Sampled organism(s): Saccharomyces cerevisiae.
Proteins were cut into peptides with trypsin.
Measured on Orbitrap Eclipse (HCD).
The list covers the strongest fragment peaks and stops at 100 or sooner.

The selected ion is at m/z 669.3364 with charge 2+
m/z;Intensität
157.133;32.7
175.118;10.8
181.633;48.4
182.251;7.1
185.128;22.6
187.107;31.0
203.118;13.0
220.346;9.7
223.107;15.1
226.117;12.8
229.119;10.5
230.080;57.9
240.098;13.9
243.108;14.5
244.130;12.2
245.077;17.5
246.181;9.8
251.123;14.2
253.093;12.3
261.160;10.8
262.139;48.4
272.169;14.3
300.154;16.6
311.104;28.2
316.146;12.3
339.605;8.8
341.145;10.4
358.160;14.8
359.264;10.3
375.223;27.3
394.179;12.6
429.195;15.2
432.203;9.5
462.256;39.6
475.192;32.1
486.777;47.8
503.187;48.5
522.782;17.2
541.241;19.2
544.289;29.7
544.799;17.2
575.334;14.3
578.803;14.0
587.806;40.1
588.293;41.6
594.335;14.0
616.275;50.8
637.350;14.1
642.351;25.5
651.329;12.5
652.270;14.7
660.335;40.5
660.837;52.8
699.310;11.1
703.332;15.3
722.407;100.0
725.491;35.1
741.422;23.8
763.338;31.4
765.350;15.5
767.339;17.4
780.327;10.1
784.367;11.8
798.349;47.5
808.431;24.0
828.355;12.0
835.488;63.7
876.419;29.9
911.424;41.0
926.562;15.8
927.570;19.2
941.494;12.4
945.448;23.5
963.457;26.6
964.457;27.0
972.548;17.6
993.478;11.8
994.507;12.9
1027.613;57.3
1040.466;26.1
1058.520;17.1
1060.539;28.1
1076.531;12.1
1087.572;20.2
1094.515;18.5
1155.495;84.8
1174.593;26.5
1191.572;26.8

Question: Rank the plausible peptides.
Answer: YSDHIFLSLDK
Chance of being right: 0.99
Alternative assignments: none

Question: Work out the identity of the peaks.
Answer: 722.407 is y6 | 835.488 is y7 | 660.837 is precursor-H2O++ 13C | 616.275 is b5 | 503.187 is b4 | 262.139 is y2 | 486.777 is y8++ | 660.335 is precursor-H2O++ | 587.806 is y10++ | 462.256 is y4 | 475.192 is a4 | 763.338 is b6 | 876.419 is b7 | 544.289 is y9++ | 375.223 is y3 | 964.457 is b8 13C | 1191.572 is b10 | 963.457 is b8 | 1174.593 is y10 | 945.448 is b8-H2O | 1087.572 is y9 | 972.548 is y8 | 1058.520 is b9-H2O | 223.107 is a2 | 575.334 is y5 | 578.803 is y10-H2O++ | 253.093 is internal DH | 316.146 is internal SLD | 244.130 is y2-H2O | 1076.531 is b9 | 261.160 is internal IF | 229.119 is internal LD

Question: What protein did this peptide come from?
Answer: Methionine--tRNA ligase, cytoplasmic (MES1, P00958), residues 378 to 388.

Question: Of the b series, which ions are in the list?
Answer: b4, b5, b6, b7, b8, b9 and b10.

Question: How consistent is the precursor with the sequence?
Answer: m/z calculated: 669.3404. Resulting error: -6.0 ppm.

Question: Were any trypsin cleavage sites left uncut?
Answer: There are none.